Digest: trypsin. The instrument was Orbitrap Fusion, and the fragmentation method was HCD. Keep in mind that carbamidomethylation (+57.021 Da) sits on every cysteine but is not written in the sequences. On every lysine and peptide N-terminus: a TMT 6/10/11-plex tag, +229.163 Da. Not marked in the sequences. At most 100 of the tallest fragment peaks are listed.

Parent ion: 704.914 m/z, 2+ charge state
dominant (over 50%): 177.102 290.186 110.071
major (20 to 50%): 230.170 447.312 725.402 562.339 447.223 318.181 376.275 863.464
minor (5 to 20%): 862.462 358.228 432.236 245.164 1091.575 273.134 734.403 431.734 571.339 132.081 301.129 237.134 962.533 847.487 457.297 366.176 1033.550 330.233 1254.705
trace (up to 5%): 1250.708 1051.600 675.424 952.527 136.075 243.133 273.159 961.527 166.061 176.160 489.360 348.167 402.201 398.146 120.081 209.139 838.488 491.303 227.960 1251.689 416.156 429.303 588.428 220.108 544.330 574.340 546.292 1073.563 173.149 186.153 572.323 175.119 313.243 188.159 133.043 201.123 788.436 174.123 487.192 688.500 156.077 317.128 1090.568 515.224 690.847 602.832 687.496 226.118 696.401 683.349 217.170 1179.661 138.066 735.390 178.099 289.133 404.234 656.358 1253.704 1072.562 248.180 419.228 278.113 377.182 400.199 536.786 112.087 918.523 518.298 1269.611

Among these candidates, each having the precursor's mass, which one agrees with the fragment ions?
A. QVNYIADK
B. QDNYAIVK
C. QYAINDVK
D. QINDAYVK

A, namely QVNYIADK.

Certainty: 99%
Interpreted peaks:
mz,ion
136.075,immonium Y
230.170,intact tag
330.233,a1+
358.228,b1+
376.275,y1+
429.303,a2+
457.297,b2+
491.303,y2+
544.330,y3-H2O+
562.339,y3+
571.339,b3+
675.424,y4+
696.401,precursor-NH3++
734.403,b4+
838.488,y5+
847.487,b5+
918.523,b6+
952.527,y6+
1033.550,b7+
1051.600,y7+